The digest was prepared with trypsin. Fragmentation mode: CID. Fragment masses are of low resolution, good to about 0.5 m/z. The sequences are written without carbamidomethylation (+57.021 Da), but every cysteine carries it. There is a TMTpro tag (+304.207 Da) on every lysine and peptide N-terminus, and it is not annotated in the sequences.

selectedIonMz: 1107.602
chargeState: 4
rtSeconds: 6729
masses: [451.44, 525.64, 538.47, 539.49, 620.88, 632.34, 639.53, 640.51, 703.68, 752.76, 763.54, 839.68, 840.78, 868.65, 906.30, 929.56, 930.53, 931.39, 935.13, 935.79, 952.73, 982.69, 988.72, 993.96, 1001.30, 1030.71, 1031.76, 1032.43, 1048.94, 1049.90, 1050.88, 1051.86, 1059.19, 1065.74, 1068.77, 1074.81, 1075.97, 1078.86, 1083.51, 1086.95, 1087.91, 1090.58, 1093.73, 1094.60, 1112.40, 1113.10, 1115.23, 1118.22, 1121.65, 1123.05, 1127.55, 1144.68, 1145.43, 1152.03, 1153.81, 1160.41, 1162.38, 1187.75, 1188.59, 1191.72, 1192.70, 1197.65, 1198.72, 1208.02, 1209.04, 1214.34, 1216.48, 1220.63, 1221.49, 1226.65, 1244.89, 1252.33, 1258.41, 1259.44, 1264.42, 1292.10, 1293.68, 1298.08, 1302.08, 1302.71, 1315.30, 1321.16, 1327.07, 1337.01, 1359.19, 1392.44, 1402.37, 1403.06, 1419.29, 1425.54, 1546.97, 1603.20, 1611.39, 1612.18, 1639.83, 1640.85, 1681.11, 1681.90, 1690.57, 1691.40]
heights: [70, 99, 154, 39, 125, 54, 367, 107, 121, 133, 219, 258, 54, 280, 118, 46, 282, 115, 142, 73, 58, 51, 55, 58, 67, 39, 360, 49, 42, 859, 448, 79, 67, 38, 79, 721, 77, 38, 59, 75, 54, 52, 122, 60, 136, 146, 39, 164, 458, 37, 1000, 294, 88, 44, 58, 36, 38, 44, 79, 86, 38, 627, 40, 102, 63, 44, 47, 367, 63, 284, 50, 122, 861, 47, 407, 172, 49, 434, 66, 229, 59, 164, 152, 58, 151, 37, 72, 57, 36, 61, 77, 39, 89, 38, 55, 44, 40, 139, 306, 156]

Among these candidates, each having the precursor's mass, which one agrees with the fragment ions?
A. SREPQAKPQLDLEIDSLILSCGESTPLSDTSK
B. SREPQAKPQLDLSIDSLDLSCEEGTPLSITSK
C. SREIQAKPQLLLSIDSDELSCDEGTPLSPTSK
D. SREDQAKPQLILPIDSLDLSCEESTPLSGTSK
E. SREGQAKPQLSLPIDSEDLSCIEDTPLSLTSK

The peptide is SREPQAKPQLDLSIDSLDLSCEEGTPLSITSK (B). b and y ions matched: 13 for A, 22 for B, 11 for C, 11 for D and 15 for E.

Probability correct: 0.99
Peak annotations: 451.44 (y1) | 538.47 (y2) | 639.53 (y3) | 752.76 (y4) | 839.68 (y5) | 952.73 (y6) | 1049.90 (y7) | 525.64 (y7++) | 1208.02 (y9) | 1337.01 (y10) | 703.68 (b7++) | 930.53 (b11++) | 1187.75 (b16++) | 1302.08 (b18++) | 868.65 (b18+++) | 906.30 (b19+++) | 935.13 (b20+++) | 539.49 (y2 iso1) | 640.51 (y3 iso1) | 840.78 (y5 iso1) | 1050.88 (y7 iso1) | 1209.04 (y9 iso1)